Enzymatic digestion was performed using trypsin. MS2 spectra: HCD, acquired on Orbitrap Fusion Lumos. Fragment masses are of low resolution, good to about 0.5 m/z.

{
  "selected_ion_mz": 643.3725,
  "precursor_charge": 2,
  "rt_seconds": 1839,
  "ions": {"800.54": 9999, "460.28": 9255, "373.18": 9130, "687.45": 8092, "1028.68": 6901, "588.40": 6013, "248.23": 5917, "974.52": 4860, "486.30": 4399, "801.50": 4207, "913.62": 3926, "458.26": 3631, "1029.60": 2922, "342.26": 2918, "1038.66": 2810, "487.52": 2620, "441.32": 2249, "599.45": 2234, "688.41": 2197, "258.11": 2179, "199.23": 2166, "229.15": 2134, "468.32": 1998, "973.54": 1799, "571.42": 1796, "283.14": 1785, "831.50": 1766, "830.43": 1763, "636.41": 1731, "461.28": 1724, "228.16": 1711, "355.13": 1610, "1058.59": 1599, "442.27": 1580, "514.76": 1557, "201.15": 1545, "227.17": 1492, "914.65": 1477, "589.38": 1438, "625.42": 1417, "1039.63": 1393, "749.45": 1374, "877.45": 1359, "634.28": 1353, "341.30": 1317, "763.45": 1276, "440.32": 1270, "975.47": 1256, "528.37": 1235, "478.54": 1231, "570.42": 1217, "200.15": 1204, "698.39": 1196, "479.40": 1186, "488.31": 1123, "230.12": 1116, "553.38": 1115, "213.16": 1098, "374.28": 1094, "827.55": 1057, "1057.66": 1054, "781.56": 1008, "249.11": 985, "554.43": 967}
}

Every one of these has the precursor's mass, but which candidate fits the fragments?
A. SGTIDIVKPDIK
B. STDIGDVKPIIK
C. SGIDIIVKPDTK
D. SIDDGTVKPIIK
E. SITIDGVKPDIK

C

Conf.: firm, 99%
Annotation: 800.54 is y7, 460.28 is y4, 373.18 is b4, 687.45 is y6, 1028.68 is y9, 588.40 is y5, 248.23 is y2, 486.30 is b5, 801.50 is y7 iso1, 913.62 is y8, 1029.60 is y9 iso1, 1038.66 is b10, 599.45 is b6, 688.41 is y6 iso1, 258.11 is b3, 468.32 is b5-H2O, 461.28 is y4 iso1, 355.13 is b4-H2O, 914.65 is y8 iso1, 589.38 is y5 iso1, 1039.63 is b10 iso1, 634.28 is prec-H2O²⁺, 570.42 is y5-H2O or b11²⁺, 698.39 is b7, 374.28 is b4 iso1